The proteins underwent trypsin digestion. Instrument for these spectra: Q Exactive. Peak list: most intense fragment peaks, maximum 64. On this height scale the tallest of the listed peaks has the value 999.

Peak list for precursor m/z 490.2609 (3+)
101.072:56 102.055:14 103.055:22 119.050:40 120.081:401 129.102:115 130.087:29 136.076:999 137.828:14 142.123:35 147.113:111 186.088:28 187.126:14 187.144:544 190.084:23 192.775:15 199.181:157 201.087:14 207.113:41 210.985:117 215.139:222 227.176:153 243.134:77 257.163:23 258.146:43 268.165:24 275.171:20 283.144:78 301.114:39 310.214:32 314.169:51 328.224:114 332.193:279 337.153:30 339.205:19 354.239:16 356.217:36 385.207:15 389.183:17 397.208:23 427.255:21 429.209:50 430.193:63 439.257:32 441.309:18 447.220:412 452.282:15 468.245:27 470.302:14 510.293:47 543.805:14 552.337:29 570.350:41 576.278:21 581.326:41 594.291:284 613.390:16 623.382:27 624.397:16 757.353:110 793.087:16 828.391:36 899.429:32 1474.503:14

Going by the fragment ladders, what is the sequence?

Precursor at m/z 490.2609 and 3+, hence neutral mass 1467.761 Da.

y ladder, read from the C-terminal end, beginning with water plus a proton (19.018):
y1 147.113: +128.095 = K
y2 275.171: +128.058 = Q
y3 332.193: +57.022 = G
y4 447.220: +115.027 = possibly D
y5 594.291: +147.071 = F
y6 757.353: +163.062 = Y
y7 828.391: +71.038 = A
y8 899.429: +71.038 = A
Going from the last y ion to the whole peptide (MH+): 569.34 = a stretch of undetermined residues

The b series goes from the N-terminus, and its starting value is a proton (1.007):
b2 215.139: +214.132 = possibly L/I + T
b3 328.224: +113.085 = L/I
b4 441.309: +113.085 = L/I
b5 570.350: +129.041 = E

Reading, N- to C-terminus: <gap 214.132>LLEAAYF<gap 115.027>GQK (unresolved stretches are given as masses). L is written for L/I.

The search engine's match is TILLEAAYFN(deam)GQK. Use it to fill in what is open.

The gap of 214.132 is TI, calculated 214.132.
The gap of 115.027 is N(deam), calculated 115.027.
The whole peptide comes to 1467.761 Da, against 1467.761 measured.

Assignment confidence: confident
Peaks accounted for: 101.072 -> Imm-Q | 102.055 -> Imm-E | 120.081 -> Imm-F | 129.102 -> y1-H2O | 130.087 -> y1-NH3 | 136.076 -> Imm-Y | 147.113 -> y1 | 186.088 -> GQ internal | 187.144 -> a2 | 199.181 -> IL-CO internal | 201.087 -> EA internal | 215.139 -> b2 | 227.176 -> IL internal | 243.134 -> LE internal | 257.163 -> y2-H2O | 258.146 -> y2-NH3 | 275.171 -> y2 | 301.114 -> N(deam)GQ internal | 310.214 -> b3-H2O | 328.224 -> b3 | 332.193 -> y3 | 356.217 -> LLE internal | 385.207 -> LEAA internal | 427.255 -> LLEA internal | 429.209 -> y4-H2O | 430.193 -> y4-NH3 | 441.309 -> b4 | 447.220 -> y4 | 552.337 -> b5-H2O | 570.350 -> b5 | 594.291 -> y5 | 623.382 -> b6-H2O | 757.353 -> y6 | 828.391 -> y7 | 899.429 -> y8